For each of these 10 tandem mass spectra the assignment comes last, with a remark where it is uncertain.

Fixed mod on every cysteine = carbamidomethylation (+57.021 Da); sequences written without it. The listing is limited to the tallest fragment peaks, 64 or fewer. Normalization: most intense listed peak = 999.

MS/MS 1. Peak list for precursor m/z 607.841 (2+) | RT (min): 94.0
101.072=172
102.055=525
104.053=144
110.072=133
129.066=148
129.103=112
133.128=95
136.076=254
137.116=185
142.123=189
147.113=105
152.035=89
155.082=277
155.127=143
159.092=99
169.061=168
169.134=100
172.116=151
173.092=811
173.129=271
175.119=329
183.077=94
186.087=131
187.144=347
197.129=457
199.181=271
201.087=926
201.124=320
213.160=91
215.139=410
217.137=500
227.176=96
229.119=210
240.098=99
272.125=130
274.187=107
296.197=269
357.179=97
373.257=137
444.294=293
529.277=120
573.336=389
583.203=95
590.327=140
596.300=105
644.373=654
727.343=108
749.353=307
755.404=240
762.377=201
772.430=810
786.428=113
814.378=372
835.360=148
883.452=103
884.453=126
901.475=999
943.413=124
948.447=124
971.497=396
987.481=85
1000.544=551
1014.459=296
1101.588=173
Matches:
  LTVEQAEAVVR (confidence 99%)
Calculated monoisotopic mass: 1213.6667 Da
Backbone bonds with an ion: 10 of 10
From protein: Cytoplasmic dynein 1 heavy chain 1 (DYNC1H1, Q14204)
Taxon: Homo sapiens
Fragment matches: 101.07 [Q immonium], 102.06 [E immonium], 175.12 [y1], 187.14 [a2], 197.13 [b2-H2O], 215.14 [b2], 272.13 [internal AEA], 274.19 [y2], 296.20 [b3-H2O], 357.18 [internal VEQ], 373.26 [y3], 444.29 [y4], 573.34 [y5], 644.37 [y6], 755.40 [y7-NH3], 772.43 [y7], 884.45 [y8-NH3], 901.48 [y8], 1000.54 [y9], 1101.59 [y10]

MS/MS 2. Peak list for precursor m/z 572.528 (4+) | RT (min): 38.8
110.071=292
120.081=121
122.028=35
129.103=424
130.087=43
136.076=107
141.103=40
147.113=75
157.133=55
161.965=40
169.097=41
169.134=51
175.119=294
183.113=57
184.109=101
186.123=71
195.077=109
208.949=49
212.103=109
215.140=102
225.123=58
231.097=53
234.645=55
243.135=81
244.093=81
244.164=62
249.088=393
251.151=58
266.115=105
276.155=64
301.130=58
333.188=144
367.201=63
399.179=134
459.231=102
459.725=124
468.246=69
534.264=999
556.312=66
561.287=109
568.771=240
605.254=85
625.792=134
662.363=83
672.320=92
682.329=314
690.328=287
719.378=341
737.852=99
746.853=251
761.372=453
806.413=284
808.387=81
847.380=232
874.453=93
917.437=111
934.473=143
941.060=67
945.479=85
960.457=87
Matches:
  NPAFNHIELNSDQSGKSNGTR at M+1 (confidence 90%)
Calculated monoisotopic mass: 2285.0785 Da
Backbone bonds with an ion: 12 of 20
From protein: Sodium-coupled monocarboxylate transporter 1 (SLC5A8, Q8N695)
Taxon: Homo sapiens
Fragment matches: 110.07 [H immonium], 120.08 [F immonium], 141.10 [internal PA-CO], 169.10 [internal PA], 175.12 [y1], 184.11 [a2], 186.12 [internal GK], 195.08 [b2-NH3], 212.10 [b2], 215.14 [internal IE-CO], 225.12 [internal IE-H2O], 243.14 [internal IE], 244.09 [internal DQ], 251.15 [internal HI], 266.12 [b3-NH3], 333.19 [y3], 399.18 [internal FNH], 459.23 [y9-NH3 2+], 534.26 [y5], 568.77 [y11 2+], 625.79 [y12 2+], 662.36 [y6], 682.33 [y13 2+], 719.38 [y7], 737.85 [y14-H2O 2+], 746.85 [y14 2+], 806.41 [y8], 917.44 [y9-NH3], 934.47 [y9]

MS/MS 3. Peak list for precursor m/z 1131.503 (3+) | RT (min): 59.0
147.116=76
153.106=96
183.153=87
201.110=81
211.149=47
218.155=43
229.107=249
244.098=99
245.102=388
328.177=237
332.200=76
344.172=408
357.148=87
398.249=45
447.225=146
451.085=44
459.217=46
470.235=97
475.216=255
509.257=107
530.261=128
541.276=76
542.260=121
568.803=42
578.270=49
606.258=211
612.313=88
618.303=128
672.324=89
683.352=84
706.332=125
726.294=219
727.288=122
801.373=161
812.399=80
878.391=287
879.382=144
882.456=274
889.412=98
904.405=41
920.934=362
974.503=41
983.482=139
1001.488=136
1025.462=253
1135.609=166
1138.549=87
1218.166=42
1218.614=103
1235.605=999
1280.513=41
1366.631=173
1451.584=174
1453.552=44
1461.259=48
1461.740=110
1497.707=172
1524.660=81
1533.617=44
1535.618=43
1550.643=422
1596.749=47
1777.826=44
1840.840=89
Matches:
  HAGSHGVYESICNGVPMVMMPLFGDQMDNAK (confidence 60%)
Fragment matches: 147.12 [y1], 218.16 [y2], 332.20 [y3], 447.23 [y4], 578.27 [y5], 618.30 [y11 2+], 706.33 [y6], 878.39 [y8], 904.41 [y16-NH3 2+], 1025.46 [b10], 1138.55 [b11], 1235.61 [y11], 1366.63 [y12], 1596.75 [y14]

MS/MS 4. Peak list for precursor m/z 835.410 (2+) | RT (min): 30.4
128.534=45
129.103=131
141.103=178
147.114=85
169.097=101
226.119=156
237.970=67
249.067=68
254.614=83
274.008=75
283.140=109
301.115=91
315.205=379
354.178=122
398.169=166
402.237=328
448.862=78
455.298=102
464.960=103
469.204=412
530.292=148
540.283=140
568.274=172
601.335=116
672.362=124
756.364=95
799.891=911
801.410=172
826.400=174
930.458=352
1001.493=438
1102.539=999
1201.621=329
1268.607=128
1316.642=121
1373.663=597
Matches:
  (+43.01)-PRGDVTAEEAAGASPAK (confidence 99%)
Calculated monoisotopic mass: 1668.8067 Da
Backbone bonds with an ion: 13 of 16
From protein: MARCKS-related protein (MARCKSL1, P49006)
Taxon: Homo sapiens
Fragment matches: 129.10 [y1-H2O], 141.10 [internal PA-CO], 147.11 [y1], 169.10 [internal PA], 315.21 [y3], 402.24 [y4], 530.29 [y6], 601.34 [y7], 672.36 [y8], 801.41 [y9], 826.40 [precursor-H2O 2+], 930.46 [y10], 1001.49 [y11], 1102.54 [y12], 1201.62 [y13], 1268.61 [b13], 1316.64 [y14], 1373.66 [y15]

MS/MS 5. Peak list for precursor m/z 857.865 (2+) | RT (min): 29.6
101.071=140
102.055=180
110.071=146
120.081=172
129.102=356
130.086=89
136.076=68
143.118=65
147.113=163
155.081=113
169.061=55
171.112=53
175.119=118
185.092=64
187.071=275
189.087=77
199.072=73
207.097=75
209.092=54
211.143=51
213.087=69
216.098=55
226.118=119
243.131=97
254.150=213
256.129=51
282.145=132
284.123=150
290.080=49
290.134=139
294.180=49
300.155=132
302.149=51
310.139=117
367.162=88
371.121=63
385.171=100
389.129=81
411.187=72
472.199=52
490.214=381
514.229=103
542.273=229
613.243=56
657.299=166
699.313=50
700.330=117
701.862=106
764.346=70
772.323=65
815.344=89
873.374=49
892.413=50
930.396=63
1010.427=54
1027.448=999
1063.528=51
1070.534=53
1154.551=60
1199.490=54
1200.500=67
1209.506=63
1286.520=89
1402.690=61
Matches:
  EGIESGDPGTDDGRFY (confidence 99%)
Calculated monoisotopic mass: 1713.7118 Da
Backbone bonds with an ion: 10 of 15
From protein: Aspartyl/asparaginyl beta-hydroxylase (ASPH, Q12797)
Taxon: Homo sapiens
Fragment matches: 102.06 [a1], 120.08 [F immonium], 136.08 [Y immonium], 169.06 [b2-H2O], 187.07 [b2], 256.13 [internal PGT], 282.15 [b3-H2O], 300.16 [b3], 389.13 [internal ESGD], 411.19 [b4-H2O], 514.23 [y9 2+], 542.27 [y4], 657.30 [y5], 772.32 [y6], 873.37 [y7], 930.40 [y8], 1010.43 [y9-NH3], 1027.45 [y9], 1199.49 [y11], 1200.50 [y11 isotope], 1286.52 [y12]

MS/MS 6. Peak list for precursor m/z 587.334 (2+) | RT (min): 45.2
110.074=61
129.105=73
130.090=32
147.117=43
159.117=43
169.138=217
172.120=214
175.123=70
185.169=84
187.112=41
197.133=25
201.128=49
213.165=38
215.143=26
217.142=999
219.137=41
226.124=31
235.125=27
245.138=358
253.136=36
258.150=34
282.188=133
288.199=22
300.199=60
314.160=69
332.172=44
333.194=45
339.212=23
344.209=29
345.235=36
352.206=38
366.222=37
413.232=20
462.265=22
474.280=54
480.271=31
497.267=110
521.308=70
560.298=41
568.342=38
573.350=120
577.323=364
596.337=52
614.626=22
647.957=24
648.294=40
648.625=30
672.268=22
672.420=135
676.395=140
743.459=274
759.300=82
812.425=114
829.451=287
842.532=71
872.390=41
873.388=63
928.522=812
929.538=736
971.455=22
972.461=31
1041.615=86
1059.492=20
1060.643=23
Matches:
  LMSVAVVEAVR (confidence 60%)
Fragment matches: 829.45 [b8], 929.54 [y9]

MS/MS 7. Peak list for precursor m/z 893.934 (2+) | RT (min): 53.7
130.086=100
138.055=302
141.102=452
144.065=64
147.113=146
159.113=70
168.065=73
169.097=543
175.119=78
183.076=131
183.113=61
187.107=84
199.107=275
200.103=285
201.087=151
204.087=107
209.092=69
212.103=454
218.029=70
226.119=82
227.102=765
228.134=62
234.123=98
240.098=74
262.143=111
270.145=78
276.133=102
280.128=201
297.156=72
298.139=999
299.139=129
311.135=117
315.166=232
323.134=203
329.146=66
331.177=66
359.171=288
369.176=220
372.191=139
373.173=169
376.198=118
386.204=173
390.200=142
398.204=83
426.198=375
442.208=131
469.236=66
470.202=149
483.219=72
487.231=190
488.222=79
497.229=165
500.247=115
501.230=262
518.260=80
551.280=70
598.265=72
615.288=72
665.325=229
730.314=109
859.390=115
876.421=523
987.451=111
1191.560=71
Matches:
  APEAQVSVQ(+0.98)PNFQQDK (confidence 98%)
Calculated monoisotopic mass: 1785.8533 Da
Backbone bonds with an ion: 11 of 15
From protein: Prostaglandin-H2 D-isomerase (PTGDS, P41222)
Taxon: Homo sapiens
Fragment matches: 130.09 [y1-NH3], 141.10 [a2], 147.11 [y1], 159.11 [internal VS-CO], 169.10 [b2], 183.08 [internal EA-H2O], 187.11 [internal VS], 199.11 [internal PE-CO], 200.10 [internal AQ], 201.09 [internal EA], 209.09 [internal PE-H2O], 212.10 [internal PN], 227.10 [internal PE], 228.13 [internal QV], 262.14 [y2], 270.15 [a3], 276.13 [internal FQ], 280.13 [b3-H2O], 297.16 [internal QVS-H2O], 298.14 [b3], 311.14 [internal EAQ-H2O], 315.17 [internal QVS], 329.15 [internal EAQ], 359.17 [internal PNF], 369.18 [b4], 372.19 [y3-H2O], 373.17 [y3-NH3], 386.20 [internal AQVS], 390.20 [y3], 426.20 [internal PEAQ], 487.23 [internal PNFQ], 497.23 [b5], 500.25 [y4-H2O], 501.23 [y4-NH3], 518.26 [y4], 615.29 [internal PNFQQ], 665.33 [y5], 730.31 [internal PNFQQD], 859.39 [y7-NH3], 876.42 [y7], 987.45 [y8-H2O], 1191.56 [y10]

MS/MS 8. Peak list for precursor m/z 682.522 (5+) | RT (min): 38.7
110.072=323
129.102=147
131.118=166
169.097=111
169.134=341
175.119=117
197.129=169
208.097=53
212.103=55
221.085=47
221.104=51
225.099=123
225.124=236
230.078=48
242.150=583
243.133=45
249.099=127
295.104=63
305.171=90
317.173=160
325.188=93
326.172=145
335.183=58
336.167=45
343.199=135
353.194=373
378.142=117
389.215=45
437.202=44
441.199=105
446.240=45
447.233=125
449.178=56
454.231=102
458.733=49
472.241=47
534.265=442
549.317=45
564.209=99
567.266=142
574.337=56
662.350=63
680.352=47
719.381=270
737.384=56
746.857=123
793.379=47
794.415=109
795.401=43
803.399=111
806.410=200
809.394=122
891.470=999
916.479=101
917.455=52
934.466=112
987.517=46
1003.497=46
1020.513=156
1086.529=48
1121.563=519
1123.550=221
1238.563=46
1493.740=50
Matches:
  KSHPVEDGGTDNPAFNHIELNSDQSGKSNGTR (confidence 90%)
Calculated monoisotopic mass: 3407.5727 Da
Backbone bonds with an ion: 12 of 31
From protein: Sodium-coupled monocarboxylate transporter 1 (SLC5A8, Q8N695)
Taxon: Homo sapiens
Fragment matches: 110.07 [H immonium], 175.12 [y1], 230.08 [internal DGG], 326.17 [internal PVE], 335.18 [b3-H2O], 336.17 [b3-NH3], 353.19 [b3], 441.20 [internal PVED], 447.23 [y4], 458.73 [y9-H2O 2+], 534.27 [y5], 549.32 [b5], 567.27 [internal PAFNH], 680.35 [internal PAFNHI], 719.38 [y7], 746.86 [y14 2+], 793.38 [b7], 803.40 [y15 2+], 806.41 [y8], 917.46 [y9-NH3], 934.47 [y9], 1086.53 [y20 2+]

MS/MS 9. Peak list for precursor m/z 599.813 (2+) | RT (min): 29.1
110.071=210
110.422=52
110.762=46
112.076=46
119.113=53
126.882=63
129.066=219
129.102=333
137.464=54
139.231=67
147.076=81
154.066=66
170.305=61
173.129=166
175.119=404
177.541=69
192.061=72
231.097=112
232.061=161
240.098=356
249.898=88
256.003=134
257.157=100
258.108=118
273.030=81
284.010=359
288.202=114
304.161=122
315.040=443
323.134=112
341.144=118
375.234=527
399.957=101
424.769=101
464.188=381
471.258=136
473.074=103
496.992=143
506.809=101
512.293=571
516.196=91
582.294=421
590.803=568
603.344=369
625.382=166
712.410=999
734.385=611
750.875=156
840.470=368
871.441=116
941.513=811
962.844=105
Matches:
  QQ(+0.98)TQSLHSLR (confidence 70%)
  Q(+0.98)QTQSLHSLR (confidence 25%)
Too few site-determining ions to place the modification firmly.
From protein: DNA fragmentation factor subunit alpha (DFFA, O00273)
Taxon: Homo sapiens
Fragment matches for the first candidate: 110.07 [H immonium], 175.12 [y1], 231.10 [internal Q(+0.98)T], 240.10 [b2-H2O], 258.11 [b2], 288.20 [y2], 341.14 [b3-H2O], 375.23 [y3], 471.26 [y8 2+], 512.29 [y4], 590.80 [precursor-H2O 2+], 625.38 [y5], 712.41 [y6], 840.47 [y7], 941.51 [y8]

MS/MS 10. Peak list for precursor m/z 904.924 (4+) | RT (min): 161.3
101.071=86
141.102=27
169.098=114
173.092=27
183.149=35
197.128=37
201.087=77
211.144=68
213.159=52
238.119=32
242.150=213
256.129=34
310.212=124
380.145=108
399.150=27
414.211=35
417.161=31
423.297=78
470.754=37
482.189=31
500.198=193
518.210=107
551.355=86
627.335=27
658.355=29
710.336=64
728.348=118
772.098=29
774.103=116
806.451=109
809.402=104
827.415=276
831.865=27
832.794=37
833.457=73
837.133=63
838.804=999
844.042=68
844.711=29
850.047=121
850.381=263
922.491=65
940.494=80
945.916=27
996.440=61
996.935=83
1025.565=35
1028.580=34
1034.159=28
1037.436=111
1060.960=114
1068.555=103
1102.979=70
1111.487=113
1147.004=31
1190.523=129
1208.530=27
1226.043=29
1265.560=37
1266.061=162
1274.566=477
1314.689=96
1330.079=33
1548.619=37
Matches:
  EATDTPIVIQPASATETTQLTADSHPSYHTDGFN at M+1 (confidence 90%)
Calculated monoisotopic mass: 3614.6649 Da
Backbone bonds with an ion: 15 of 33
From protein: DnaJ homolog subfamily C member 5 (DNAJC5, Q9H3Z4)
Taxon: Homo sapiens
Fragment matches: 101.07 [Q immonium], 141.10 [internal PA-CO], 169.10 [internal PA], 173.09 [a2], 183.15 [internal PI-CO], 201.09 [b2], 211.14 [internal PI], 213.16 [internal IV], 238.12 [internal PAS-H2O], 242.15 [internal IQ], 256.13 [internal PAS], 310.21 [internal PIV], 399.15 [b4-H2O], 417.16 [b4], 423.30 [internal PIVI], 500.20 [b5-H2O], 518.21 [b5], 551.36 [internal PIVIQ], 710.34 [b7-H2O], 728.35 [b7], 809.40 [b8-H2O], 827.42 [b8], 850.05 [y24 3+], 850.38 [y24 3+ isotope], 922.49 [b9-H2O], 940.49 [b9], 945.92 [y17 2+], 996.44 [y18 2+], 996.94 [y18 2+ isotope], 1037.44 [y9], 1060.96 [y19 2+], 1068.56 [b10], 1102.98 [y20-NH3 2+], 1111.49 [y20 2+], 1147.00 [y21 2+], 1190.52 [y22 2+], 1226.04 [y23 2+], 1265.56 [y24-H2O 2+], 1266.06 [y24-NH3 2+], 1274.57 [y24 2+], 1330.08 [y25-NH3 2+]

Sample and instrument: Taxonomy: Homo sapiens. Acquired with HCD fragmentation.